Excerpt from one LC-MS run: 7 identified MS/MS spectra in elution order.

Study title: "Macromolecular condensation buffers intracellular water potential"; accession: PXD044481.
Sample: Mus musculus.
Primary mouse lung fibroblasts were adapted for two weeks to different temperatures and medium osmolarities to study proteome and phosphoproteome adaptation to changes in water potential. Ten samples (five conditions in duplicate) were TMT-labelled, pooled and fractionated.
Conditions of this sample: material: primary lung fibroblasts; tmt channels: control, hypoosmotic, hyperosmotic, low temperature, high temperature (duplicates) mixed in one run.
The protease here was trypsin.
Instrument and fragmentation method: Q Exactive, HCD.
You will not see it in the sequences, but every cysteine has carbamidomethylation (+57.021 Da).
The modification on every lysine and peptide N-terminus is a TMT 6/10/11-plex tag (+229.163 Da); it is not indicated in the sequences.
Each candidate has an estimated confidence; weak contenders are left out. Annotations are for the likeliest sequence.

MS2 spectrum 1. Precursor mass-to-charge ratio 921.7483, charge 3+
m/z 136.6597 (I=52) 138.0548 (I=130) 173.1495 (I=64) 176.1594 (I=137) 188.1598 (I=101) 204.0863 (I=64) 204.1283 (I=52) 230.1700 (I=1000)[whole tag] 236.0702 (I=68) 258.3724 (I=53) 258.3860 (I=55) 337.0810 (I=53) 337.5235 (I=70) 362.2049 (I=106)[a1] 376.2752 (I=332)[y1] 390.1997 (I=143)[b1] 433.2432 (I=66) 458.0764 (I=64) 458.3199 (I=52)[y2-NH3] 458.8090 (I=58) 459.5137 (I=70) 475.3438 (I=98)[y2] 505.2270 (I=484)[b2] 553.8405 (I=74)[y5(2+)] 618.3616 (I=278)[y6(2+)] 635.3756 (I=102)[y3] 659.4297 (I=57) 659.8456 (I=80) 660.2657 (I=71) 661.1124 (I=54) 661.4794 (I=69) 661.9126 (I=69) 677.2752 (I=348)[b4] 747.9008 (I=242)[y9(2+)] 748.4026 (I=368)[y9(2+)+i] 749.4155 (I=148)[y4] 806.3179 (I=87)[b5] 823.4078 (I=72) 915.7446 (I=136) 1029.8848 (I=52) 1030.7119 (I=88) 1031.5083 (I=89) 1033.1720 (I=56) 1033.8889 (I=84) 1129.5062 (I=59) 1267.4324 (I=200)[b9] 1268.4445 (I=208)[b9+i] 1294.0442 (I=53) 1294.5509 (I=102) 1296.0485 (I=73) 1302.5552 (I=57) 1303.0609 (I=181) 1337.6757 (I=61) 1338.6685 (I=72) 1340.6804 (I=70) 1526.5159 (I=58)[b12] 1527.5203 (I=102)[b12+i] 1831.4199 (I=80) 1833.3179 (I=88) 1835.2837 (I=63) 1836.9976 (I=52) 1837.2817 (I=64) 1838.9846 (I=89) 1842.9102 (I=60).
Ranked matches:
  CDGDEDCADGSDEKNCVK picked at isotope +2, near certain
Modifications: only the fixed ones; Formula: C100[13C]12H180N27[15N]3O44S3; Monoisotopic mass: 2760.2245 Da; Protein: Very low-density lipoprotein receptor (Vldlr, P98156)

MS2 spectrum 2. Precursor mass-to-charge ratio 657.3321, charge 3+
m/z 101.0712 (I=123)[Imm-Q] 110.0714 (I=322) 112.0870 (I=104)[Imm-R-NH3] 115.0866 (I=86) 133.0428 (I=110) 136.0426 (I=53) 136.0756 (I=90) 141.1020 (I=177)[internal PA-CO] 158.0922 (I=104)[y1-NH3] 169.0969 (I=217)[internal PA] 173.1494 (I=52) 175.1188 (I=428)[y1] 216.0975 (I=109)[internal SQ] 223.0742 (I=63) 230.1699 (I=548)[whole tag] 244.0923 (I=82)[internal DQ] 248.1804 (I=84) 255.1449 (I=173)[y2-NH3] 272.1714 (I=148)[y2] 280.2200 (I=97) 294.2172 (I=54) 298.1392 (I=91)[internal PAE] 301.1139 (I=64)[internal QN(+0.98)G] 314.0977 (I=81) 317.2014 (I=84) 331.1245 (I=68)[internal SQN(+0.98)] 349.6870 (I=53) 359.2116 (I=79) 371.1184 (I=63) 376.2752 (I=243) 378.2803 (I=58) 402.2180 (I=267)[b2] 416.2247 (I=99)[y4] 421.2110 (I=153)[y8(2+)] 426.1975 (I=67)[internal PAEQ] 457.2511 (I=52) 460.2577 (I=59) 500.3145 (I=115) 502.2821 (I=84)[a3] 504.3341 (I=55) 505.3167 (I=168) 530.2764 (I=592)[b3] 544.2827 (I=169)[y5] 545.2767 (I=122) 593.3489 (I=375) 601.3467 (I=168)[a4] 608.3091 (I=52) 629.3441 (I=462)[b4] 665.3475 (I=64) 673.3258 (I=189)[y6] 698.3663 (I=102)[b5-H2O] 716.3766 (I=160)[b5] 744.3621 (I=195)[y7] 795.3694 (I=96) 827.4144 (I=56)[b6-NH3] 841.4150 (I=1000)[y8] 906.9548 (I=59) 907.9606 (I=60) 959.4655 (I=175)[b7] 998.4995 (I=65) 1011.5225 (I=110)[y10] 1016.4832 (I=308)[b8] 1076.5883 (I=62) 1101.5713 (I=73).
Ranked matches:
  GDQVSQN(+0.98)GLPAEQGSPR, very likely
  GDQVSQ(+0.98)NGLPAEQGSPR, long shot
Modifications: deamidation on N7; Formula: C78[13C]4H133N24[15N]O31; Monoisotopic mass: 1968.9704 Da; Protein: Spectrin beta chain, non-erythrocytic 1 (Sptbn1, Q62261)

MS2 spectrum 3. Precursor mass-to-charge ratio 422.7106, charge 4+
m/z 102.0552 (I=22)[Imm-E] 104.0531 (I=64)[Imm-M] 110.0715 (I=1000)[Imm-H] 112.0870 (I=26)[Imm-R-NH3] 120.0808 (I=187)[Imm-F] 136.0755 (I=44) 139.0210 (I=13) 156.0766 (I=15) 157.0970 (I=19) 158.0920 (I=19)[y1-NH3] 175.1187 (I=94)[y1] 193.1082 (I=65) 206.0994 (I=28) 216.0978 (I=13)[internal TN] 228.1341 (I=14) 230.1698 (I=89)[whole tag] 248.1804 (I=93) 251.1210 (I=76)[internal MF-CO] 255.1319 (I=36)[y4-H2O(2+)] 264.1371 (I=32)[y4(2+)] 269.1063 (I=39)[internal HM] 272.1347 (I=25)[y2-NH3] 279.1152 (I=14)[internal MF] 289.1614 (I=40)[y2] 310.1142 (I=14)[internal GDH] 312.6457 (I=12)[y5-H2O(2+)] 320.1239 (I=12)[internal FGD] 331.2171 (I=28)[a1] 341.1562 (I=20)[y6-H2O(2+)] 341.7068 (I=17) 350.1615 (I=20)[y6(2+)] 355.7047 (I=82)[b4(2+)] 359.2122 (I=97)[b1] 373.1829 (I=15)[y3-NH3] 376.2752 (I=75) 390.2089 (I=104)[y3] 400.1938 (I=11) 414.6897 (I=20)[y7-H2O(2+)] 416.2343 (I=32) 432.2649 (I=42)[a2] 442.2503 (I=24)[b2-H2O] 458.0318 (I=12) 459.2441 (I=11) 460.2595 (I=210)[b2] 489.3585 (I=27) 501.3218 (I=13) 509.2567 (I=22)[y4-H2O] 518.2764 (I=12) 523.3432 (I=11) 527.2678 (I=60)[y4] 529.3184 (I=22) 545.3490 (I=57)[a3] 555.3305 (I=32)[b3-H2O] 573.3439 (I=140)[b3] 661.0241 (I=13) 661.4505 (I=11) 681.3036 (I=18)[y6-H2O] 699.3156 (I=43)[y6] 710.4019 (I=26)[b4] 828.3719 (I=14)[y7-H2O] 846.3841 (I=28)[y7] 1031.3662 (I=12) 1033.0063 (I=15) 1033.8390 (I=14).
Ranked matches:
  ETIHMFGDHTNR picked at isotope +1, near certain
Modifications: only the fixed ones; Formula: C69[13C]4H112N21[15N]O22S; Monoisotopic mass: 1685.8147 Da; Protein: WD and tetratricopeptide repeats protein 1 (Wdtc1, Q80ZK9)

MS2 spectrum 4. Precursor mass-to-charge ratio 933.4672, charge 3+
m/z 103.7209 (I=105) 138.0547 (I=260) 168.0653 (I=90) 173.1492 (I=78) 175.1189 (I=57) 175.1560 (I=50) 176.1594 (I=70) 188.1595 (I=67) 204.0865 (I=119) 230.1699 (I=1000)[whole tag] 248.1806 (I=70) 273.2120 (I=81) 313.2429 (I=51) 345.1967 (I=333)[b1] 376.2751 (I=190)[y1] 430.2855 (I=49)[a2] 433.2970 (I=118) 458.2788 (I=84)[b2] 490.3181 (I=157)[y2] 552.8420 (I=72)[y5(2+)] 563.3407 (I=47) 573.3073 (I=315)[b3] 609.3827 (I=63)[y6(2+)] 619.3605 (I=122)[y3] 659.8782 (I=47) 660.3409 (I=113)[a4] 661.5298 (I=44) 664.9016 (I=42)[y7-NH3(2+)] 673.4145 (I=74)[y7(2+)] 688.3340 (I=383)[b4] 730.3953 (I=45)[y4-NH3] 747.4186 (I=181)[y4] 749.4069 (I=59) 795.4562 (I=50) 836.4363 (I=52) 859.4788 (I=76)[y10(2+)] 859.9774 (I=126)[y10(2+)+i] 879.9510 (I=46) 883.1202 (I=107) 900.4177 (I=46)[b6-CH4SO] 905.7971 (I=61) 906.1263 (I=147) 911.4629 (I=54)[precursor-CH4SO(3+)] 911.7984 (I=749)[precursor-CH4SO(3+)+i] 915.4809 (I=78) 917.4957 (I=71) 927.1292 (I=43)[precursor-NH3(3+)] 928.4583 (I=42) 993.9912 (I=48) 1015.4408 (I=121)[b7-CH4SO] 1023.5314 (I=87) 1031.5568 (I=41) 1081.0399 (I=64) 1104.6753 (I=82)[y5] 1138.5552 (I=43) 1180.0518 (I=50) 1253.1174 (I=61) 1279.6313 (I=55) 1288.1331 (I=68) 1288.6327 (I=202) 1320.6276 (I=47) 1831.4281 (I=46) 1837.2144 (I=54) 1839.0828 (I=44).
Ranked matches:
  DLDDM(+15.99)EDENEQLKQENK picked at isotope +2, near certain
Modifications: oxidation on M5; Formula: C107[13C]12H193N26[15N]3O45S; Monoisotopic mass: 2795.3740 Da; Protein: PRKC apoptosis WT1 regulator protein (Pawr, Q925B0)

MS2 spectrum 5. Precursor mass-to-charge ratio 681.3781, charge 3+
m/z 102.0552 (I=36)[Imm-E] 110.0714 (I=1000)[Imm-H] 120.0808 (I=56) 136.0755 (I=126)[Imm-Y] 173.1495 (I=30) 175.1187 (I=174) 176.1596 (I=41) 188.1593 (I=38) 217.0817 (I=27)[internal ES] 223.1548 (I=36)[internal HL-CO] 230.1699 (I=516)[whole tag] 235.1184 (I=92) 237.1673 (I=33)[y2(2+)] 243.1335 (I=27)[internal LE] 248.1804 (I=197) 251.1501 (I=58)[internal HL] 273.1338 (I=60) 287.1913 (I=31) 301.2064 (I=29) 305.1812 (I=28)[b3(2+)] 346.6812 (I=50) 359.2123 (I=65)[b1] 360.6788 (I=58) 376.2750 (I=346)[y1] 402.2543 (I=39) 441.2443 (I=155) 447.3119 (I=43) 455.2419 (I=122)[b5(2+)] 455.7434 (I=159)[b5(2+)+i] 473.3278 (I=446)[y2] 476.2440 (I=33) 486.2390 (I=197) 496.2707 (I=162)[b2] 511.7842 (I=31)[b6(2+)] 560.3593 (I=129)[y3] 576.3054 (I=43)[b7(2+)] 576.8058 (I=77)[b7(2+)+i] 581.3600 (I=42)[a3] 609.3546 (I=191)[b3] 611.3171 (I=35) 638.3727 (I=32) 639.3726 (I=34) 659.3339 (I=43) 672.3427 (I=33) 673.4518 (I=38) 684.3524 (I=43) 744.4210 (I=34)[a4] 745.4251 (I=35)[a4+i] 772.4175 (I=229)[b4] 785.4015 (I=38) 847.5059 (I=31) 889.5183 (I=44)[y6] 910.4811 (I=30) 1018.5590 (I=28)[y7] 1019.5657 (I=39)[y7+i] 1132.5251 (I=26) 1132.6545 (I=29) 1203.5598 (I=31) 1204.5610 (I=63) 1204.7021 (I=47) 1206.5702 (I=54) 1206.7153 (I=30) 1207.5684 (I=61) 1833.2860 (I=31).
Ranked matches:
  EHLYHLESELSPK picked at isotope +2, near certain
Modifications: only the fixed ones; Formula: C87[13C]8H148N20[15N]2O27; Monoisotopic mass: 2039.1093 Da; Protein: MYG1 exonuclease (Myg1, Q9JK81)

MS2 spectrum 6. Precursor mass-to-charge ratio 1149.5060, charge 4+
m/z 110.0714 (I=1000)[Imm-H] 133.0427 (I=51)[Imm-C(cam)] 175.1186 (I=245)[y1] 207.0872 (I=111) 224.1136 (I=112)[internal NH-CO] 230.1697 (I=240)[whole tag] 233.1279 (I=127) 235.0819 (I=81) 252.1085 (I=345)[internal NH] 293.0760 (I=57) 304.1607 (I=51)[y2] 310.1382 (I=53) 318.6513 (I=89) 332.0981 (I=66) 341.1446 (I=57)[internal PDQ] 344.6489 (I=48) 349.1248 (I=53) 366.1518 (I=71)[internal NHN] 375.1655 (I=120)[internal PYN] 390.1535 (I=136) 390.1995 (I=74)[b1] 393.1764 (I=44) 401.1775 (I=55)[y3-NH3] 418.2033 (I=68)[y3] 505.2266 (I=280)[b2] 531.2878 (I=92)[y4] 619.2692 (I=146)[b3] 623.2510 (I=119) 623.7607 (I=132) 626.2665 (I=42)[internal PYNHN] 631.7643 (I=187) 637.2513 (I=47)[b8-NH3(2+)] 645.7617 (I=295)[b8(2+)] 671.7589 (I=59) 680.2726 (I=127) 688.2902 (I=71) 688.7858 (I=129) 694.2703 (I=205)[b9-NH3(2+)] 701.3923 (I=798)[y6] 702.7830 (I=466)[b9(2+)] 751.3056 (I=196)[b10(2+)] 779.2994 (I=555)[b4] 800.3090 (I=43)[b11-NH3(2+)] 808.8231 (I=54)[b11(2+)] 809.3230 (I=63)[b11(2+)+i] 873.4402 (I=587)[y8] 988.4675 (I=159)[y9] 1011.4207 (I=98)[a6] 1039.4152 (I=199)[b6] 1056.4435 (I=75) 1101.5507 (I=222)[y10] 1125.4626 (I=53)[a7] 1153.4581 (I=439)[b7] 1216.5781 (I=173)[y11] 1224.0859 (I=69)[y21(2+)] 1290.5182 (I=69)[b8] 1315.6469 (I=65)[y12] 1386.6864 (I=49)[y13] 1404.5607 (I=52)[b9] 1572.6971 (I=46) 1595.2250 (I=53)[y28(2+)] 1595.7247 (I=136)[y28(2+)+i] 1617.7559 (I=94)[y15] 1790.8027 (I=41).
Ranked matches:
  CDNCPYNHNPDQADTDKNGEGDACAVDIDGDGILNER picked at isotope +2, very likely
Modifications: only the fixed ones; Formula: C179[13C]8H288N54[15N]2O73S3; Monoisotopic mass: 4591.9916 Da; Protein: Thrombospondin-1 (Thbs1, P35441)

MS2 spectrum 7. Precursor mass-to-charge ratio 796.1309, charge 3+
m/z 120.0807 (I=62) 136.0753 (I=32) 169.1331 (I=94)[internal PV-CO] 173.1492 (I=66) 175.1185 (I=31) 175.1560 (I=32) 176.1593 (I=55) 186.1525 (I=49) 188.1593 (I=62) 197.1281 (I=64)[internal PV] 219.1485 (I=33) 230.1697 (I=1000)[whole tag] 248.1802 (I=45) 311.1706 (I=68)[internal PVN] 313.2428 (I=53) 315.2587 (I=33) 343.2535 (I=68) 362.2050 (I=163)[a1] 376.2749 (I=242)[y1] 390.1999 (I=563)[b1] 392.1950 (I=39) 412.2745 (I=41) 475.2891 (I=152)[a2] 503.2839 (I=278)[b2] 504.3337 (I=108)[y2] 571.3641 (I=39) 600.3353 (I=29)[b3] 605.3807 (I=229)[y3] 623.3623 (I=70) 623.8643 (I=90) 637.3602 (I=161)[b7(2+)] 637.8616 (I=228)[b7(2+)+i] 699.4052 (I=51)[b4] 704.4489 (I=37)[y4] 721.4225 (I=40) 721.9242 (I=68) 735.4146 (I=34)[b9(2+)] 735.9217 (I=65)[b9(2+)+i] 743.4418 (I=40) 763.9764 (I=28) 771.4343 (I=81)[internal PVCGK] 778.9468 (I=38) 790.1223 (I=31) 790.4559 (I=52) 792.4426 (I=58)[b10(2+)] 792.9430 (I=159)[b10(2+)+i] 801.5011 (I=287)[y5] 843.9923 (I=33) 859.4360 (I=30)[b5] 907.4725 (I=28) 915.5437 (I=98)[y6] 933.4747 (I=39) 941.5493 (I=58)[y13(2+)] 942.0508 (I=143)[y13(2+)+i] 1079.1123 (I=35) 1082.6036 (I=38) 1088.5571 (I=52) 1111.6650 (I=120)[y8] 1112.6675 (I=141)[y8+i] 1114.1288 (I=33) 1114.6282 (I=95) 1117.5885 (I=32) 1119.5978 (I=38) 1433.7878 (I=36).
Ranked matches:
  CLPVCGKPVNPVTQK picked at isotope +2, near certain
Modifications: only the fixed ones; Formula: C97[13C]12H185N24[15N]3O27S2; Monoisotopic mass: 2383.3688 Da